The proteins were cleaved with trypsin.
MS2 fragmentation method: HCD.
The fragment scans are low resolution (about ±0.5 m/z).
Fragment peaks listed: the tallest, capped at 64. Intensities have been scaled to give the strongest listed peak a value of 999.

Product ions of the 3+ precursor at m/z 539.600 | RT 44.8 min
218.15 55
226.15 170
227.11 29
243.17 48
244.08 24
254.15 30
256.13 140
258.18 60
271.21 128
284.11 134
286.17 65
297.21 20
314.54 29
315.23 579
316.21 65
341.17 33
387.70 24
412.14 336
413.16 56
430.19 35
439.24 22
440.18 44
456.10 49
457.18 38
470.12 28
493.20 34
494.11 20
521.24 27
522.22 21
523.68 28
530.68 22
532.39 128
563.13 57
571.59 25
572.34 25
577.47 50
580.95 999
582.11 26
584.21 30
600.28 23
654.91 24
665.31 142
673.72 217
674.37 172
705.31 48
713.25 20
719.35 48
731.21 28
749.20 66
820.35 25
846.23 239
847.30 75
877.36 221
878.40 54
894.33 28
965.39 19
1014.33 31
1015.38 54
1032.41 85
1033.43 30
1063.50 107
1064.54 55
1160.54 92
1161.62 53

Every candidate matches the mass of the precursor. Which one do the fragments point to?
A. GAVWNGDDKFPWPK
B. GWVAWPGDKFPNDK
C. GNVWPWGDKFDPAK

C.

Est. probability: 99%
Fragment matches: 218.15: y2, 243.17: a3, 254.15: b3-NH3, 271.21: b3, 297.21: y3-H2O, 315.23: y3, 412.14: y4-H2O, 430.19: y4, 440.18: b4-NH3, 532.39: y9^2+, 580.95: y10^2+, 665.31: y11-NH3^2+ or y11-H2O^2+, 673.72: y11^2+, 705.31: y6, 820.35: y7, 877.36: y8, 878.40: y8 13C, 1063.50: y9, 1064.54: y9 13C, 1160.54: y10, 1161.62: y10 13C